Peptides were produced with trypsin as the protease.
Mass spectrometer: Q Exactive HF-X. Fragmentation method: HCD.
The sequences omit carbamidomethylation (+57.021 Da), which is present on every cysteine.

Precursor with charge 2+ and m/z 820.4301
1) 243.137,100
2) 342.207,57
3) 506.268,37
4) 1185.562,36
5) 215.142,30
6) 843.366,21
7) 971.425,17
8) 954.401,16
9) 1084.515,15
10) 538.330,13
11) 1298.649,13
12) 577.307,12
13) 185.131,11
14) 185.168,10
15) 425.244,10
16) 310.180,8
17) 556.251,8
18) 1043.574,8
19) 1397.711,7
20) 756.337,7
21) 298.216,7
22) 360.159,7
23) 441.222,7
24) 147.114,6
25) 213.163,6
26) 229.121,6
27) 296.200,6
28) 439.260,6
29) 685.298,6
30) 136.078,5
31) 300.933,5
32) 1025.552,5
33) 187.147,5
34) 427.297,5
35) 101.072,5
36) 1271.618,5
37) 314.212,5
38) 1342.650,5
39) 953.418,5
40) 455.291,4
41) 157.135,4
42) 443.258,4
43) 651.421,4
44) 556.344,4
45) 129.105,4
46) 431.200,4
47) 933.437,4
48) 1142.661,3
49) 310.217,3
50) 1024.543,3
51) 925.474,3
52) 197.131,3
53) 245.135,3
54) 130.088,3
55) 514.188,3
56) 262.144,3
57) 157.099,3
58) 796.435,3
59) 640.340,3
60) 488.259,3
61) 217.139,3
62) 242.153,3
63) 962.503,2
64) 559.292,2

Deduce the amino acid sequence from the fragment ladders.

Given a precursor m/z of 820.4301 and a charge of 2+, the neutral mass equals 1638.846 Da.

y series, read from the C-terminus, starting from water plus a proton (19.018):
y1 147.114: +128.096 = K
y2 310.180: +163.066 = Y
y3 441.222: +131.042 = M
y4 556.251: +115.029 = D
y5 685.298: +129.047 = E
y6 756.337: +71.039 = A
y7 843.366: +87.029 = S
y8 971.425: +128.059 = Q
y9 1084.515: +113.090 = L/I
y10 1185.562: +101.047 = T
y11 1298.649: +113.087 = L/I
y12 1397.711: +99.062 = V
From the last y ion to the whole peptide (MH+): 242.14 = a gap (could be E + L/I, or K + N, in either order)

Here is the b series, read from the N-terminus and starting from a proton (1.007):
b2 243.137: +242.130 = a gap (could be E + L/I, or K + N, in either order)
b3 342.207: +99.070 = V
b4 455.291: +113.084 = L/I
b5 556.344: +101.053 = T

Together the steps give {242.130}VLTLQSAEDMYK, with each open stretch written as its mass. I and L are not distinguished.

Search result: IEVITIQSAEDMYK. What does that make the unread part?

IE accounts for the 242.130 gap (calc. 242.127).
Whole peptide: calculated 1638.817 Da, measured 1638.846.

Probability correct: 0.99
Fragment matches:
* 101.07 = immonium Q
* 129.11 = y1-H2O
* 130.09 = y1-NH3
* 136.08 = immonium Y
* 147.11 = y1
* 185.17 = VI-CO internal
* 213.16 = VI internal
* 215.14 = a2
* 229.12 = EV internal
* 242.15 = IQ internal
* 243.14 = b2
* 310.18 = y2
* 314.21 = a3
* 342.21 = b3
* 427.30 = a4
* 441.22 = y3
* 443.26 = EVIT internal
* 455.29 = b4
* 538.33 = b5-H2O
* 556.25 = y4
* 556.34 = b5
* 651.42 = b6-H2O
* 685.30 = y5
* 756.34 = y6
* 843.37 = y7
* 953.42 = y8-H2O
* 954.40 = y8-NH3
* 971.43 = y8
* 1084.52 = y9
* 1185.56 = y10
* 1298.65 = y11
* 1397.71 = y12